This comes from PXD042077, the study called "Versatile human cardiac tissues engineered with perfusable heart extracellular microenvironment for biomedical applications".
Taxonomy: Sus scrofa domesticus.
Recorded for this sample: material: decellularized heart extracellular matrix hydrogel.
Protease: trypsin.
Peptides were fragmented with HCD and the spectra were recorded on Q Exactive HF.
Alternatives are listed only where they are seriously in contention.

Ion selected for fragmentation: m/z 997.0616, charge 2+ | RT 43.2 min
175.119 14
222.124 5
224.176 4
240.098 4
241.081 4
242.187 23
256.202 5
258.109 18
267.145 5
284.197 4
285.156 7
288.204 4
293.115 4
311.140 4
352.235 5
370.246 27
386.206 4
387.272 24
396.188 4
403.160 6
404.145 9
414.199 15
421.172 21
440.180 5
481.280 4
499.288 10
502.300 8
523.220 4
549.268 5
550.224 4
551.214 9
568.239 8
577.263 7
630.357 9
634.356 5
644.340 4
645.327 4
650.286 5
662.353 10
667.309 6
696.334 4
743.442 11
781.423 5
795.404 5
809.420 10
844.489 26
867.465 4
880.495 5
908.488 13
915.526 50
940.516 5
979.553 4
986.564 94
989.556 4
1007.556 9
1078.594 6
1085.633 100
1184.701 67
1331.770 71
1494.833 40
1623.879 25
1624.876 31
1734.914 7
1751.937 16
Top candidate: LKQEYFVVAATLQDVIR (confidence 99%)
Mods: none; Molecular formula: C92H149N23O26; Error: +2.1 ppm; Stretches of unproven order: none
Marked peaks:
1085.633: y10
986.564: y9
1331.770: y12
1184.701: y11
915.526: y8
1494.833: y13
1624.876: y14 13C
370.246: b3
844.489: y7
1623.879: y14
387.272: y3
242.187: b2
421.172: internal-QEY
258.109: internal-QE
1751.937: y15
175.119: y1
908.488: b7
743.442: y6
662.353: b5
809.420: b6
499.288: b4
1007.556: b8
630.357: y5
568.239: internal-QEYF
502.300: y4
1734.914: y15-NH3
403.160: internal-QEY-H2O
1078.594: b9
440.180: internal-EYF
634.356: a5
549.268: internal-KQEY
352.235: b3-H2O
781.423: a6
940.516: y16²⁺
880.495: a7
240.098: internal-QE-H2O
867.465: y15-H2O²⁺
288.204: y2
386.206: internal-KQE
481.280: b4-H2O
311.140: internal-YF
989.556: b8-H2O
644.340: b5-H2O
224.176: b2-H2O
645.327: b5-NH3
293.115: internal-EY